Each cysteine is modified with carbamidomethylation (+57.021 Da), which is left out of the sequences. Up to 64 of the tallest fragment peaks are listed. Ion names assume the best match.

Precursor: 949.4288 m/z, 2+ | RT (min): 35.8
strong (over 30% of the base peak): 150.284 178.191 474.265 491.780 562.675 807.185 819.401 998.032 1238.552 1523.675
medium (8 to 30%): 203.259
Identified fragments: 819.401: y7, 1238.552: y11, 1523.675: y14 +PST
Proposed sequence: KMDPSTCASTGSVQWSR
Confidence: 60%
Neutral mass: 1896.843 Da

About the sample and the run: Species: Homo sapiens. Label-free quantitative proteomics of organelle (mitochondria)-enriched fractions of retinal pigment epithelium from human donor eyes, comparing donors without AMD (Minnesota Grading System stage 1) with donors with early AMD (stage 2). The aim is to find dysregulation of the RPE mitochondrial proteome during the transition from healthy aging to early AMD. Digestion enzyme: trypsin. Instrument of acquisition: Orbitrap Fusion Lumos.